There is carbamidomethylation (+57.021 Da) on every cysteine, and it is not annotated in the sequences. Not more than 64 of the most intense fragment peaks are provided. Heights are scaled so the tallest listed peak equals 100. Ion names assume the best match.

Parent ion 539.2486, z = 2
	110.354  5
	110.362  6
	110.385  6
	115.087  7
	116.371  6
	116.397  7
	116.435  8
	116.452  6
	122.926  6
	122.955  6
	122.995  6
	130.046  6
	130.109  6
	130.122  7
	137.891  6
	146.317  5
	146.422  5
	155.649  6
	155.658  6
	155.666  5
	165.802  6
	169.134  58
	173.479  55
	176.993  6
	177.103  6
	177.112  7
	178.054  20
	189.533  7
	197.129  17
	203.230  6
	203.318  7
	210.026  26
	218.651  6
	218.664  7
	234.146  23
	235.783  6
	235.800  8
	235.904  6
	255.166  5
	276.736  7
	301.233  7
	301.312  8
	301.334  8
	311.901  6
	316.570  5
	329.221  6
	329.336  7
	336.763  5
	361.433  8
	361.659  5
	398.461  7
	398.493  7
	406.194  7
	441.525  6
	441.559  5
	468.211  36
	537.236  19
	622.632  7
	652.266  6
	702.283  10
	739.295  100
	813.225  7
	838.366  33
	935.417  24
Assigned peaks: {"115.087": "a2", "234.146": "y2", "406.194": "y4", "468.211": "y9 2+", "537.236": "y5", "652.266": "y6", "739.295": "y7", "838.366": "y8", "935.417": "y9"}
Peptide call: AAPVSDMGDSK - very strong, 99%
PTMs: none
Calculated mass: 1076.4808 Da
Precursor mass error: +1.7 ppm
Matched intensity: 34%
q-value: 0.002
Taxon: Nitratidesulfovibrio vulgaris
Precursor neutral mass: 1076.483 Da
Termini: one end was not made by the enzyme

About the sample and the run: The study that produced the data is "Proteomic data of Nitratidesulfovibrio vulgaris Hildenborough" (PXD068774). Sample species: Nitratidesulfovibrio vulgaris str. Hildenborough. Recorded for this sample: strain: Hildenborough DSM 644; material: whole cell pellet; treatment: no sulfamethoxazole; dose: 0 µM; medium: hydrogen, acetate, sulfate; time: day 31, late stationary phase; extract: tryptic digest of crude extract. The proteins were cleaved with trypsin. Precursors were fragmented using HCD; instrument: Orbitrap Fusion.